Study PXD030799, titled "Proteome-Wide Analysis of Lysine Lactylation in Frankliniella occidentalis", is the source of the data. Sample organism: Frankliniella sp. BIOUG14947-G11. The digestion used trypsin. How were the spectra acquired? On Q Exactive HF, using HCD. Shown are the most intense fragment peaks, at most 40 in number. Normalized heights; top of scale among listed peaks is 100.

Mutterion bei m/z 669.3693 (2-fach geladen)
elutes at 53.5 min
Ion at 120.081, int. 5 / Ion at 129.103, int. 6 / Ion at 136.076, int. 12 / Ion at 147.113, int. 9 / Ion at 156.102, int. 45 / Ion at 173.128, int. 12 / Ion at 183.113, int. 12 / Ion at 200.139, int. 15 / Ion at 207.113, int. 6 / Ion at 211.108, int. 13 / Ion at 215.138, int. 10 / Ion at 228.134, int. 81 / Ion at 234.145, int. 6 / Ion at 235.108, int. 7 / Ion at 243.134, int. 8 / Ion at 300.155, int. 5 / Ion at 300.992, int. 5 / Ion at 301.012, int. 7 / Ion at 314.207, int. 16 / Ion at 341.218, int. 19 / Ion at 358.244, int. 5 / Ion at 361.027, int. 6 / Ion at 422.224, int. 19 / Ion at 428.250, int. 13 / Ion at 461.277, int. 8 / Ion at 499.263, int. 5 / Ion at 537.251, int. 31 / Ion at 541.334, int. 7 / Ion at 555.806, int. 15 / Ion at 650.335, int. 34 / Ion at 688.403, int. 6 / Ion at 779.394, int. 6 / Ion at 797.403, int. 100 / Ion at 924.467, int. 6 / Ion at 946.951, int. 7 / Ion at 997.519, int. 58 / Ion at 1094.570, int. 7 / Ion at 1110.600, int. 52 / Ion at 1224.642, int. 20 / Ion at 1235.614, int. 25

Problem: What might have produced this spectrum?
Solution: INLK(lac)FIDTSSK
Match confidence: 90%

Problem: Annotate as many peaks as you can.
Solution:
* 147.113 = y1
* 234.145 = y2
* 422.224 = y4
* 537.251 = y5
* 650.335 = y6
* 797.403 = y7
* 997.519 = y8
* 499.263 = y8++
* 1110.600 = y9
* 555.806 = y9++
* 1224.642 = y10
* 228.134 = b2
* 341.218 = b3
* 541.334 = b4
* 688.403 = b5
* 129.103 = y1-H2O
* 779.394 = y7-H2O
* 211.108 = b2-NH3
* 200.139 = a2
* 314.207 = int(LK(lac))
* 428.250 = int(NLK(lac))
* 461.277 = int(LK(lac)F)
* 120.081 = imm(F)

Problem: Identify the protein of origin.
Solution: 60S ribosomal protein L3 isoform X1 (LOC113206576, A0A6J1SBT4, Frankliniella occidentalis), residues 413 to 423; number of other genes with the same peptide: 1.

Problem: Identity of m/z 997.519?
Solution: The signal at m/z 997.519 is annotated y8: the last 8 residues (KFIDTSSK), charge 1+.

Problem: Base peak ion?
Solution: m/z: 797.403 | Ion: y7 | Description: the last 7 residues (FIDTSSK), charge 1+

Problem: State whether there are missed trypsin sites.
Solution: Missed sites: 0.